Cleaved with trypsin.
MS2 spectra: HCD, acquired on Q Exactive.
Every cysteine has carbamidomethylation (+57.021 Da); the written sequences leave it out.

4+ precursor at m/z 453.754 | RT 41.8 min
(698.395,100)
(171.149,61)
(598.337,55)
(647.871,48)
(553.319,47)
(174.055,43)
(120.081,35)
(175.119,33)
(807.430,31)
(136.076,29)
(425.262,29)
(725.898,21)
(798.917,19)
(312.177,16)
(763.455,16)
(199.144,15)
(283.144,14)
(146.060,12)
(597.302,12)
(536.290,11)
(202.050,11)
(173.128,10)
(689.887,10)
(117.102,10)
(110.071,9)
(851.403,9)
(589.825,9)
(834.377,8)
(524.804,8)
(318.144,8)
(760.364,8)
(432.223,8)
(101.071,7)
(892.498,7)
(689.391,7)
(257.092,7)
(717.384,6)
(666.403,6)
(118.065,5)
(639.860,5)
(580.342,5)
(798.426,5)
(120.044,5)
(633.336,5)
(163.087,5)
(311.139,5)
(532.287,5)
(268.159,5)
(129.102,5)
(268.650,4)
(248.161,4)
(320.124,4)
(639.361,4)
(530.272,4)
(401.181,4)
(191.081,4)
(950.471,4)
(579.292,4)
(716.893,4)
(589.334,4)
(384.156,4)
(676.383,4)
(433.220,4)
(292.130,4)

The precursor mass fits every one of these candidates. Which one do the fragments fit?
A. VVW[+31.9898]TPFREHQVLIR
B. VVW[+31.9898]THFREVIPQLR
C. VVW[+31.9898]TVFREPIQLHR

Option C: VVW[+31.9898]TVFREPIQLHR. The b and y ion matches total 5 for A, 5 for B and 13 for C.

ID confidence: probable
Interpreted peaks:
- 101.071: imm(Q)
- 110.071: imm(H)
- 120.081: imm(F)
- 171.149: a2
- 175.119: y1
- 199.144: b2
- 268.650: y4-NH3++
- 292.130: internal W[+31.9898]T-CO
- 312.177: y2
- 318.144: internal VW[+31.9898]
- 320.124: internal W[+31.9898]T
- 425.262: y3
- 433.220: internal FRE
- 524.804: y8++
- 530.272: internal FREP
- 532.287: internal VFRE
- 536.290: y4-NH3
- 553.319: y4
- 589.334: y9-H2O++
- 589.825: y9-NH3++
- 598.337: y9++
- 639.361: y10-NH3++
- 639.860: y10-NH3++ 13C
- 647.871: y10++
- 666.403: y5
- 689.391: y11-H2O++
- 689.887: y11-NH3++
- 698.395: y11++
- 763.455: y6
- 798.426: y12-H2O++
- 798.917: y12-NH3++
- 807.430: y12++
- 892.498: y7